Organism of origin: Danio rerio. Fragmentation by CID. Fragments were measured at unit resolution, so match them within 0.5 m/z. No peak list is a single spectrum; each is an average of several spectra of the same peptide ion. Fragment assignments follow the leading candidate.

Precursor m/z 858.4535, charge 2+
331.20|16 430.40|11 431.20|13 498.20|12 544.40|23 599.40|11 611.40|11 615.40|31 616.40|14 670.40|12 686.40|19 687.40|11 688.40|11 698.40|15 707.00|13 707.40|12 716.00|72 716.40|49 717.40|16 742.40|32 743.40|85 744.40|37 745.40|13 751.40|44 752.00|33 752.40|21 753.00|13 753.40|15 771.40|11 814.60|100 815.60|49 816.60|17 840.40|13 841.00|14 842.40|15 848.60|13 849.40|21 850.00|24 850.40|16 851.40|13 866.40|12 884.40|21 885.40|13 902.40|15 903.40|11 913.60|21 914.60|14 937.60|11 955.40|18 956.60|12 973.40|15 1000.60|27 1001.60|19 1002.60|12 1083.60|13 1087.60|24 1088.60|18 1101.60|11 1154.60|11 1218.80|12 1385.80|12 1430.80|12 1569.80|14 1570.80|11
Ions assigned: 331.20 -> y3 +AIK | 430.40 -> y4 +V | 544.40 -> y5 +N | 615.40 -> y6 +A | 686.40 -> y7 +A | 743.40 -> y8 +G | 814.60 -> y9 +A | 913.60 -> y10 +V | 1000.60 -> y11 +S | 1087.60 -> y12 +S | 1218.80 -> y13 +M | 1430.80 -> y15 +PD | 716.00 -> y15^2 | 751.40 -> y16^2 +A | 498.20 -> b5 | 716.40 -> b7 +MS | 902.40 -> b9 +SV | 973.40 -> b10 +A | 1101.60 -> b12 +GA | 1385.80 -> b15 +ANV | 1569.80 -> b17 +AI | 742.40 -> y16-H2O^2 | 611.40 -> b6-H2O | 698.40 -> b7-H2O | 884.40 -> b9-H2O | 955.40 -> b10-H2O | 1083.60 -> b12-H2O | 1154.60 -> b13-H2O | 849.40 -> parent-H2O^2 | 616.40 -> y6+i | 687.40 -> y7+i | 717.40 -> b7+i | 744.40 -> y8+i | 815.60 -> y9+i | 885.40 -> b9-H2O+i | 914.60 -> y10+i | 956.60 -> b10-H2O+i | 1001.60 -> y11+i | 1088.60 -> y12+i | 1570.80 -> b17+i
Potential peptides:
  ITAPDMSSVAGAANVAIK - firm
Mods: none
Molecular formula: C73H126N20O25S
Theoretical neutral mass: 1714.8924 Da
Backbone bonds with an ion: 14 of 17
Order not fixed by the main ion series: I1-T2, P4-D5, A16-I17